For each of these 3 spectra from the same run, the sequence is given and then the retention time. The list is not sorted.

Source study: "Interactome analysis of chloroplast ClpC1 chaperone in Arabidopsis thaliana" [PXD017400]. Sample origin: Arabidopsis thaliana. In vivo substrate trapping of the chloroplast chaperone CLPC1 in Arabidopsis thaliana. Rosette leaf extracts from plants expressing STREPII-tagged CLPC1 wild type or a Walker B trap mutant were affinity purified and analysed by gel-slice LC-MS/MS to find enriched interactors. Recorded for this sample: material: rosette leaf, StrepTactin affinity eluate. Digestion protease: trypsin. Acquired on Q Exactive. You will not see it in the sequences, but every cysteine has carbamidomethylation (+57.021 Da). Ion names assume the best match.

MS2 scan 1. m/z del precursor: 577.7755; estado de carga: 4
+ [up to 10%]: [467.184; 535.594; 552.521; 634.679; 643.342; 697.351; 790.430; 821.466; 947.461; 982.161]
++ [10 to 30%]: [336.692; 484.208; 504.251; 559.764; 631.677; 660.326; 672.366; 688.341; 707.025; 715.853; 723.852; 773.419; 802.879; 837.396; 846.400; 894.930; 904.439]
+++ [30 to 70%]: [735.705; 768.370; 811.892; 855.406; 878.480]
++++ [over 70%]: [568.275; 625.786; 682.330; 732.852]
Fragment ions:
* 672.366 = y5
* 336.692 = y5++
* 504.251 = y8++
* 568.275 = y9++
* 625.786 = y10++
* 682.330 = y11++
* 732.852 = y12++
* 768.370 = y13++
* 811.892 = y14++
* 855.406 = y15++
* 947.461 = y17++
* 559.764 = y9-NH3++
* 723.852 = y12-H2O++
* 802.879 = y14-H2O++
* 846.400 = y15-H2O++
* 894.930 = y16-H2O++
* 484.208 = b5-H2O
Proposed peptides:
1. NQTASPSSATLDQYGDGHFRR (secure)
RT (min): 22.1

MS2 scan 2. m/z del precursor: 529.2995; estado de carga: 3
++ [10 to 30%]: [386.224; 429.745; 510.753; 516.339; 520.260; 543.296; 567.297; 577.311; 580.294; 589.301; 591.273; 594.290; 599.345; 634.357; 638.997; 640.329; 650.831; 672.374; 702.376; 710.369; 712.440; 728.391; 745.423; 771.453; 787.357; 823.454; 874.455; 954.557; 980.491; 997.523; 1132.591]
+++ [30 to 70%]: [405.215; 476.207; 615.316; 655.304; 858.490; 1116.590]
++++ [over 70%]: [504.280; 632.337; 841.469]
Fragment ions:
* 405.215 = y3
* 504.280 = y4
* 632.337 = y5
* 745.423 = y6
* 874.455 = y7
* 1116.590 = y9
* 672.374 = y11++
* 599.345 = b5
* 841.469 = b7
* 954.557 = b8
* 615.316 = y5-NH3
* 728.391 = y6-NH3
* 823.454 = b7-H2O
Proposed peptides:
1. LEVKEIELQVTER (secure)
RT (min): 29.1

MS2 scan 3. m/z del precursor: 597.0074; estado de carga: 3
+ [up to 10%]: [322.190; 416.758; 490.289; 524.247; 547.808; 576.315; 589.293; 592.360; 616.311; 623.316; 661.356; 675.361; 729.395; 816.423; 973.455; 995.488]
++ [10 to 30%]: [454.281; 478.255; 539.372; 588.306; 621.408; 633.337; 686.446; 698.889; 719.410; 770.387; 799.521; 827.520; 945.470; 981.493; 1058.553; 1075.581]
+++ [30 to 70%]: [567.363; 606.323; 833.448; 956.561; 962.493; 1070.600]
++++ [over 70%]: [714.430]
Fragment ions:
* 478.255 = y4
* 606.323 = y5
* 719.410 = y6
* 833.448 = y7
* 962.493 = y8
* 1075.581 = y9
* 454.281 = b4
* 567.363 = b5
* 714.430 = b6
* 827.520 = b7
* 956.561 = b8
* 1070.600 = b9
* 588.306 = y5-H2O
* 589.293 = y5-NH3
* 816.423 = y7-NH3
* 945.470 = y8-NH3
* 1058.553 = y9-NH3
* 539.372 = a5
* 799.521 = a7
Proposed peptides:
1. RSPLLFLENIQTTTR (secure)
RT (min): 35.2